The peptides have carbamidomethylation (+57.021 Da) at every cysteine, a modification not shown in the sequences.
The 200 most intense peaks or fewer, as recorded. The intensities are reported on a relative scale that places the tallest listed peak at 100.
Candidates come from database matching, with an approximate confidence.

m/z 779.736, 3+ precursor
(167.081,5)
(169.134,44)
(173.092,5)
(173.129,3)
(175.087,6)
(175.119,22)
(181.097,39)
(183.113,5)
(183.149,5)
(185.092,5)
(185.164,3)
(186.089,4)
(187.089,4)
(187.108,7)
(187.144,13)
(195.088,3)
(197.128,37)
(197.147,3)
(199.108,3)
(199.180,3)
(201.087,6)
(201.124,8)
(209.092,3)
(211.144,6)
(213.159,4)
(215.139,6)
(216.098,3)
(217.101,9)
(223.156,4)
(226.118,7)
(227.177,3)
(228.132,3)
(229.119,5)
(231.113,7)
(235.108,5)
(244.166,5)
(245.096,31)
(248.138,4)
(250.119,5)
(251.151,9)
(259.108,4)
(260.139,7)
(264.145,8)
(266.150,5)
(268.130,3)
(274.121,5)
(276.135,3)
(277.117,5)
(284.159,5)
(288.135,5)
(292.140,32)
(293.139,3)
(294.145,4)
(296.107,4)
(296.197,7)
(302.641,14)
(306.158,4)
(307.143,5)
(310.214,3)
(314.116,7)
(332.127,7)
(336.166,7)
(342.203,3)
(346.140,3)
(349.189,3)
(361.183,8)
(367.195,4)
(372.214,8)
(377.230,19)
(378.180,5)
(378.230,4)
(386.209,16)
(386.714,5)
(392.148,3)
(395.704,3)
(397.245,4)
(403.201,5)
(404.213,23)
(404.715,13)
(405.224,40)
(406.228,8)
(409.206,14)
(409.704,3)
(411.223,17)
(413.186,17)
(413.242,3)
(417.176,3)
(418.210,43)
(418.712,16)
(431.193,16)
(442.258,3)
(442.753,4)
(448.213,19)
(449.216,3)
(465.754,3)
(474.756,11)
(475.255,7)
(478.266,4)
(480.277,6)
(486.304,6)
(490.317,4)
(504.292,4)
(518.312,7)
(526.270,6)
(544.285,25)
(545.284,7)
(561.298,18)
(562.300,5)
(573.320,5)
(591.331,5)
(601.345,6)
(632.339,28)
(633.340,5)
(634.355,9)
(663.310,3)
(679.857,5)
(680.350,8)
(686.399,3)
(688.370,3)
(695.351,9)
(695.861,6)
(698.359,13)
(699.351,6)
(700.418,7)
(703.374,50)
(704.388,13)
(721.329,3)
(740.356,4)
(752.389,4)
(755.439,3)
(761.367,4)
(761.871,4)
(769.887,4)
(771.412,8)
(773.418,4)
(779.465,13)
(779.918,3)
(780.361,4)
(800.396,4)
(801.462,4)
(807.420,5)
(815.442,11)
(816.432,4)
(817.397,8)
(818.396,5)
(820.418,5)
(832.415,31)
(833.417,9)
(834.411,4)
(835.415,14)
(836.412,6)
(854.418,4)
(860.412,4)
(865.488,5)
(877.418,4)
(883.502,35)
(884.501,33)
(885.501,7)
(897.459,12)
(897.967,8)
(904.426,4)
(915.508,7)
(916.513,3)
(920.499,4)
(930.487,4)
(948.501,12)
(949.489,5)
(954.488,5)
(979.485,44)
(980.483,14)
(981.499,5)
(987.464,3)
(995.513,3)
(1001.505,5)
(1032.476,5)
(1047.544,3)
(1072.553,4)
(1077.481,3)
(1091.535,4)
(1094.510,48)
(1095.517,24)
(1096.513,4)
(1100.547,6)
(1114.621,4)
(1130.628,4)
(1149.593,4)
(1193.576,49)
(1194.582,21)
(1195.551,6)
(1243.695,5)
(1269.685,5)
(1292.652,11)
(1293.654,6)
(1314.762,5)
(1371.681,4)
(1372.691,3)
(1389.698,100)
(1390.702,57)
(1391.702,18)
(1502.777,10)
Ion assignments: y13 (1389.70), y13 iso1 (1390.70), y7 (703.37), y11 (1193.58), y10 (1094.51), y9 (979.49), internal PV-CO (169.13), b8 2+ (418.21), internal IPGH (405.22), y3 2+ (181.10), internal PV (197.13), b9-CH4SO (884.50), internal PGH (292.14), y8 (832.42), b2 (245.10), y6 (632.34), b5 (544.29), y10 iso1 (1095.52), y1 (175.12), y11 iso1 (1194.58), y4 (448.21), y5 (561.30), y13 iso2 (1391.70), internal PVVD (411.22), b4-H2O (413.19), b4 (431.19), b8 2+ iso1 (418.71), y9 iso1 (980.48), b8-H2O 2+ (409.21), b8 (835.42), b7 (698.36), b9 (948.50), y17 2+ (897.46), b9 2+ (474.76), y12 (1292.65), y14 (1502.78), a2 (217.10), y8 iso1 (833.42), b7-CH4SO (634.36), internal HL (251.15), y13 2+ (695.35), b7-H2O (680.35), b8-CH4SO (771.41), b8-H2O (817.40), y3 (361.18), internal IPGH iso1 (406.23), y17 2+ iso1 (897.97), internal LS (201.12), b3-H2O (314.12), internal PVV (296.20), b9 2+ iso1 (475.26), b9-CH4SO iso1 (885.50), b3 (332.13), b5 iso1 (545.28), internal SV (187.11), internal IP (211.14), b8 iso1 (836.41), y12 iso1 (1293.65), internal PGHLPV (601.35), b5-H2O (526.27), internal EA (201.09), internal LS-H2O (183.11), a4 (403.20), b8-H2O iso1 (818.40), b12 (1243.70), internal PS (185.09), internal EA-CO (173.09), internal IP-CO (183.15), internal PSV (284.16), b13 2+ (679.86), internal PSV-H2O (266.15), internal FE (277.12), y15 2+ (820.42), y6 iso1 (633.34), y5 iso1 (562.30), a8 (807.42), internal PS-H2O (167.08), b9-H2O (930.49), internal HL-CO (223.16), y13-H2O (1371.68), y10 iso2 (1096.51), internal FE-H2O (259.11), b4-CH4SO (367.20), internal PSVI (397.25), a9 (920.50), internal VI (213.16), y13-H2O iso1 (1372.69), b3-CH4SO (268.13), y4-NH3 2+ (216.10), internal GH (195.09), y4 iso1 (449.22), internal VI-CO (185.16), b8-H2O 2+ iso1 (409.70), internal LS-CO (173.13), b9-H2O 2+ (465.75), internal VIP (310.21), internal DFE (392.15), y10-NH3 (1077.48)
Candidates, best first: {"M[Oxidation]PSVIPGHLPVVDFEAALSGER": "99%"}
Formula: C104H165N27O32S
Share of listed intensity explained: 70%
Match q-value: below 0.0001
Protein match: Lipase maturation factor (EmuJ_000995800, A0A068YFY9)
Measured neutral mass: 2336.186 Da
Residues the ladder does not order: M1-P2, P6-G7, G20-E21

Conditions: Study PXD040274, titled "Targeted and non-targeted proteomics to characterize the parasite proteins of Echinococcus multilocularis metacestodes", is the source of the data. The sample material stems from Echinococcus multilocularis. Experimental condition: material: metacestode vesicle tissue; method: nanoLC C18, Q Exactive, data-dependent label-free. The sample was digested using trypsin. Peptide fragmentation: HCD.